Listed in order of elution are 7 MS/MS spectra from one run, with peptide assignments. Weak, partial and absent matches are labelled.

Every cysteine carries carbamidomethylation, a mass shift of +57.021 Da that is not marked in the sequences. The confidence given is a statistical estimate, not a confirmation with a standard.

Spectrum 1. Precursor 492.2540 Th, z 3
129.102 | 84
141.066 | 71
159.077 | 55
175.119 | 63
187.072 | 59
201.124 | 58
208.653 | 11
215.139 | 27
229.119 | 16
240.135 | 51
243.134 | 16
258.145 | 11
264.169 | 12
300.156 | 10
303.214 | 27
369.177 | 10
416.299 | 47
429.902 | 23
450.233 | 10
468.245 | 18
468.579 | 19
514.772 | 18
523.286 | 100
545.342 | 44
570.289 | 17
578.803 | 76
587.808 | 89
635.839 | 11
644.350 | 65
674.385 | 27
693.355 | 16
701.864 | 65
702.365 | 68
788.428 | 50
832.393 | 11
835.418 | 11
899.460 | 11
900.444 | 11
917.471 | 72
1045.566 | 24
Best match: ADIEKENEELKR picked at isotope +1 (90%)
Ion assignments:
129.102 | 84 [?]
141.066 | 71 [?]
159.077 | 55 [a2]
175.119 | 63 [y1]
187.072 | 59 [b2]
201.124 | 58 [int(DI-CO)]
208.653 | 11 [y3++]
215.139 | 27 [int(IE-CO)]
229.119 | 16 [int(DI)]
240.135 | 51 [int(EK-H2O)]
243.134 | 16 [int(IE)]
258.145 | 11 [int(EK)]
264.169 | 12 [y4-H2O++]
300.156 | 10 [b3]
303.214 | 27 [y2]
369.177 | 10 [?]
416.299 | 47 [y3]
429.902 | 23 [y10+++]
450.233 | 10 [y7-H2O++]
468.245 | 18 [y11+++]
468.579 | 19 [y11+++ 13C]
514.772 | 18 [y8-NH3++]
523.286 | 100 [y8++]
545.342 | 44 [y4]
570.289 | 17 [?]
578.803 | 76 [y9-H2O++]
587.808 | 89 [y9++]
635.839 | 11 [y10-NH3++]
644.350 | 65 [y10++]
674.385 | 27 [y5]
693.355 | 16 [y11-NH3++]
701.864 | 65 [y11++]
702.365 | 68 [y11++ 13C]
788.428 | 50 [y6]
832.393 | 11 [?]
835.418 | 11 [?]
899.460 | 11 [y7-H2O]
900.444 | 11 [y7-NH3]
917.471 | 72 [y7]
1045.566 | 24 [y8]

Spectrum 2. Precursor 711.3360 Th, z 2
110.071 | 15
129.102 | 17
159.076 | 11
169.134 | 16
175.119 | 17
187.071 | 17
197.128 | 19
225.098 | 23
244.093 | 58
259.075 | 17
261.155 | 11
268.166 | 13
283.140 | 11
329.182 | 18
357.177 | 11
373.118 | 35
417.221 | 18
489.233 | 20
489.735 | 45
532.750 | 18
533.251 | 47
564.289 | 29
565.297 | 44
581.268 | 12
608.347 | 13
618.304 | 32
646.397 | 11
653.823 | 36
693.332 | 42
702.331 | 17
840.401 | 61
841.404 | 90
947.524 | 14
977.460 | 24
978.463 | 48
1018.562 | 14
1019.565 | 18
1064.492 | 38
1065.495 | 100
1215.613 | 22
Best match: DAGISHFEFGGGAR picked at isotope +1 (99%)
Ion assignments:
110.071 | 15 [H immonium]
129.102 | 17 [?]
159.076 | 11 [a2]
169.134 | 16 [?]
175.119 | 17 [y1]
187.071 | 17 [b2]
197.128 | 19 [?]
225.098 | 23 [?]
244.093 | 58 [b3]
259.075 | 17 [?]
261.155 | 11 [?]
268.166 | 13 [?]
283.140 | 11 [?]
329.182 | 18 [a4]
357.177 | 11 [b4]
373.118 | 35 [?]
417.221 | 18 [y5]
489.233 | 20 [y9++]
489.735 | 45 [y9++ 13C]
532.750 | 18 [y10++]
533.251 | 47 [y10++ 13C]
564.289 | 29 [y6]
565.297 | 44 [y6 13C]
581.268 | 12 [b6]
608.347 | 13 [?]
618.304 | 32 [?]
646.397 | 11 [?]
653.823 | 36 [?]
693.332 | 42 [y7]
702.331 | 17 [?]
840.401 | 61 [y8]
841.404 | 90 [y8 13C]
947.524 | 14 [?]
977.460 | 24 [y9]
978.463 | 48 [y9 13C]
1018.562 | 14 [?]
1019.565 | 18 [?]
1064.492 | 38 [y10]
1065.495 | 100 [y10 13C]
1215.613 | 22 [?]

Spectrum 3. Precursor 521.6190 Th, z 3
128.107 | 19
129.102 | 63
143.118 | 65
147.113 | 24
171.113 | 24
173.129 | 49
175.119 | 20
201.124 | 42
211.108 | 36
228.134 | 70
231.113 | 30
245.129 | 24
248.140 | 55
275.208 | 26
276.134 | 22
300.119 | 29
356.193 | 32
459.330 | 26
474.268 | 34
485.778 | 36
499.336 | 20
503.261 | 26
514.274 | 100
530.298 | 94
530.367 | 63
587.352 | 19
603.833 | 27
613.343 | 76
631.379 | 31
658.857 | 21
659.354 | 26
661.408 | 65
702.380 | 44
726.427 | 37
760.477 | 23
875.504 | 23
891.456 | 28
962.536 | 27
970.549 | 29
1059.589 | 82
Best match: VQQFPSDVMAALKK picked at isotope +1 (99%)
Ion assignments:
128.107 | 19 [?]
129.102 | 63 [y1-H2O]
143.118 | 65 [?]
147.113 | 24 [y1]
171.113 | 24 [?]
173.129 | 49 [?]
175.119 | 20 [?]
201.124 | 42 [?]
211.108 | 36 [b2-NH3]
228.134 | 70 [b2]
231.113 | 30 [?]
245.129 | 24 [int(FP)]
248.140 | 55 [int(QF-CO)]
275.208 | 26 [y2]
276.134 | 22 [int(QF)]
300.119 | 29 [int(PSD)]
356.193 | 32 [b3]
459.330 | 26 [y4]
474.268 | 34 [?]
485.778 | 36 [?]
499.336 | 20 [?]
503.261 | 26 [b4]
514.274 | 100 [?]
530.298 | 94 [y10++]
530.367 | 63 [y5]
587.352 | 19 [?]
603.833 | 27 [y11++]
613.343 | 76 [?]
631.379 | 31 [?]
658.857 | 21 [y12-H2O++]
659.354 | 26 [y12-NH3++]
661.408 | 65 [y6]
702.380 | 44 [?]
726.427 | 37 [?]
760.477 | 23 [y7]
875.504 | 23 [y8]
891.456 | 28 [?]
962.536 | 27 [y9]
970.549 | 29 [?]
1059.589 | 82 [y10]

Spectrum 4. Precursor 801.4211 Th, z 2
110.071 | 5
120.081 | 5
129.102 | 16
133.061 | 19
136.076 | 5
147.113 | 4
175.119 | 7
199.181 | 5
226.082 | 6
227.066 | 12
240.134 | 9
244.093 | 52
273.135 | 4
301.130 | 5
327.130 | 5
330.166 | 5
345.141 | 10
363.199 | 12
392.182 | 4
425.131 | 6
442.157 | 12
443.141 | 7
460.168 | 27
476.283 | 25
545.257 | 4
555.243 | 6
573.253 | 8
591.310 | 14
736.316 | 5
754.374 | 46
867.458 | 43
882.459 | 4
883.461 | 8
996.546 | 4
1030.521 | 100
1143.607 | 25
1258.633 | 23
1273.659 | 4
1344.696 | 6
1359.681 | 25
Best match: EKAEFISSLTEAFK picked at isotope +2 (60%)
Ion assignments:
110.071 | 5 [?]
120.081 | 5 [F immonium]
129.102 | 16 [y1-H2O]
133.061 | 19 [?]
136.076 | 5 [?]
147.113 | 4 [y1]
175.119 | 7 [?]
199.181 | 5 [?]
226.082 | 6 [?]
227.066 | 12 [?]
240.134 | 9 [b2-H2O]
244.093 | 52 [?]
273.135 | 4 [?]
301.130 | 5 [?]
327.130 | 5 [?]
330.166 | 5 [?]
345.141 | 10 [?]
363.199 | 12 [?]
392.182 | 4 [?]
425.131 | 6 [?]
442.157 | 12 [?]
443.141 | 7 [?]
460.168 | 27 [?]
476.283 | 25 [?]
545.257 | 4 [?]
555.243 | 6 [?]
573.253 | 8 [?]
591.310 | 14 [?]
736.316 | 5 [?]
754.374 | 46 [?]
867.458 | 43 [?]
882.459 | 4 [y8]
883.461 | 8 [y8 13C]
996.546 | 4 [?]
1030.521 | 100 [?]
1143.607 | 25 [?]
1258.633 | 23 [?]
1273.659 | 4 [?]
1344.696 | 6 [?]
1359.681 | 25 [?]

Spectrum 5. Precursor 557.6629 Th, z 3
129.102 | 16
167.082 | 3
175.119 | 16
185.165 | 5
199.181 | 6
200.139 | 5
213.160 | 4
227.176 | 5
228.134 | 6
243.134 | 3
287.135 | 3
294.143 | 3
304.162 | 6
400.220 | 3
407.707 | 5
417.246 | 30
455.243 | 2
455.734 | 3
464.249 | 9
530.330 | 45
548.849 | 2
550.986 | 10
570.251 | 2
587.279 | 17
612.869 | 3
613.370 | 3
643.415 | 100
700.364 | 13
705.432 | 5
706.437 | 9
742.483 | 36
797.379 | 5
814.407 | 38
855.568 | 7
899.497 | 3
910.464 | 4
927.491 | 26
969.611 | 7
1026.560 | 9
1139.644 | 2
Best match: KEGNTGINLVLLIER picked at isotope +2 (99%)
Ion assignments:
129.102 | 16 [?]
167.082 | 3 [?]
175.119 | 16 [y1]
185.165 | 5 [int(LV-CO)]
199.181 | 6 [int(LL-CO)]
200.139 | 5 [int(IN-CO)]
213.160 | 4 [int(LV)]
227.176 | 5 [int(LL)]
228.134 | 6 [int(IN)]
243.134 | 3 [int(IE)]
287.135 | 3 [y2-NH3]
294.143 | 3 [b6++]
304.162 | 6 [y2]
400.220 | 3 [y3-NH3]
407.707 | 5 [b8++]
417.246 | 30 [y3]
455.243 | 2 [b9-H2O++]
455.734 | 3 [b9-NH3++]
464.249 | 9 [b9++]
530.330 | 45 [y4]
548.849 | 2 [?]
550.986 | 10 [precursor-H2O+++]
570.251 | 2 [b6-NH3]
587.279 | 17 [b6]
612.869 | 3 [?]
613.370 | 3 [?]
643.415 | 100 [y5]
700.364 | 13 [b7]
705.432 | 5 [?]
706.437 | 9 [?]
742.483 | 36 [y6]
797.379 | 5 [b8-NH3]
814.407 | 38 [b8]
855.568 | 7 [y7]
899.497 | 3 [a9]
910.464 | 4 [b9-NH3]
927.491 | 26 [b9]
969.611 | 7 [y8]
1026.560 | 9 [b10]
1139.644 | 2 [b11]

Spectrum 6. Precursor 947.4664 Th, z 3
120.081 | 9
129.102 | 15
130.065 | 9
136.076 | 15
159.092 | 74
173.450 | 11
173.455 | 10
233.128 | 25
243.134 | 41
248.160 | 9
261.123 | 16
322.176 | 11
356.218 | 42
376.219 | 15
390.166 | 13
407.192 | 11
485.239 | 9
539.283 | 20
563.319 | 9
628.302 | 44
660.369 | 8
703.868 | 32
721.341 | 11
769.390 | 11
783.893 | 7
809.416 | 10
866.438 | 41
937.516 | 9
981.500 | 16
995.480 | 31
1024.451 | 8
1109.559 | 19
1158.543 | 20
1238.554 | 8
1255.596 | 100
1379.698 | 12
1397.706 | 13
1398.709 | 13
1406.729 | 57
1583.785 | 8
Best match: KTGYIFNLGSTAGSWPYEGGNVYGATK picked at isotope +2 (90%)
Ion assignments:
120.081 | 9 [F immonium]
129.102 | 15 [y1-H2O]
130.065 | 9 [?]
136.076 | 15 [Y immonium]
159.092 | 74 [W immonium]
173.450 | 11 [?]
173.455 | 10 [?]
233.128 | 25 [int(PY-CO)]
243.134 | 41 [?]
248.160 | 9 [y2]
261.123 | 16 [int(PY)]
322.176 | 11 [?]
356.218 | 42 [?]
376.219 | 15 [y4]
390.166 | 13 [int(PYE)]
407.192 | 11 [?]
485.239 | 9 [?]
539.283 | 20 [y5]
563.319 | 9 [b5]
628.302 | 44 [y12++]
660.369 | 8 [?]
703.868 | 32 [?]
721.341 | 11 [y13++]
769.390 | 11 [?]
783.893 | 7 [?]
809.416 | 10 [y8]
866.438 | 41 [y9]
937.516 | 9 [b8]
981.500 | 16 [?]
995.480 | 31 [y10]
1024.451 | 8 [?]
1109.559 | 19 [?]
1158.543 | 20 [y11]
1238.554 | 8 [?]
1255.596 | 100 [y12]
1379.698 | 12 [b14-H2O]
1397.706 | 13 [b14]
1398.709 | 13 [b14 13C]
1406.729 | 57 [?]
1583.785 | 8 [b15]

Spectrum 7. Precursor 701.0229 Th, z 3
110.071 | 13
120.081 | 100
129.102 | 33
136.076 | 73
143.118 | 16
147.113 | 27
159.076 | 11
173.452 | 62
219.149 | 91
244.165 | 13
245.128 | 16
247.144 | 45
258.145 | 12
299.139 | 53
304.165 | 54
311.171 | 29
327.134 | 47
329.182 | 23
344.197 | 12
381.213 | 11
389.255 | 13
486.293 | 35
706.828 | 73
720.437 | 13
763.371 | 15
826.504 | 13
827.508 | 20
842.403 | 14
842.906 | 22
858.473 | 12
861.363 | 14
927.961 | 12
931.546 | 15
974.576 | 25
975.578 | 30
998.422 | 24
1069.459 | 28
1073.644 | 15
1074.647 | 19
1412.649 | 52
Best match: VFGISALPFVAHSYDDAYK picked at isotope +1 (99%)
Ion assignments:
110.071 | 13 [H immonium]
120.081 | 100 [F immonium]
129.102 | 33 [y1-H2O]
136.076 | 73 [Y immonium]
143.118 | 16 [?]
147.113 | 27 [y1]
159.076 | 11 [int(SA)]
173.452 | 62 [?]
219.149 | 91 [a2]
244.165 | 13 [?]
245.128 | 16 [int(PF)]
247.144 | 45 [b2]
258.145 | 12 [int(GIS)]
299.139 | 53 [?]
304.165 | 54 [b3]
311.171 | 29 [?]
327.134 | 47 [?]
329.182 | 23 [int(GISA)]
344.197 | 12 [int(PFV)]
381.213 | 11 [y3]
389.255 | 13 [?]
486.293 | 35 [?]
706.828 | 73 [y12++]
720.437 | 13 [?]
763.371 | 15 [y13++]
826.504 | 13 [?]
827.508 | 20 [?]
842.403 | 14 [y15++]
842.906 | 22 [y15++ 13C]
858.473 | 12 [?]
861.363 | 14 [y7]
927.961 | 12 [?]
931.546 | 15 [?]
974.576 | 25 [?]
975.578 | 30 [?]
998.422 | 24 [y8]
1069.459 | 28 [y9]
1073.644 | 15 [?]
1074.647 | 19 [?]
1412.649 | 52 [y12]

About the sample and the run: Species listed for the study: Sulfurospirillum multivorans and Sulfurospirillum cavolei NBRC 109482. Sample details: material: cells; extract: crude extract, short SDS gel cleanup. Proteins were cut into peptides with trypsin. The fragmentation method was HCD, and the measurements were made on Orbitrap Fusion.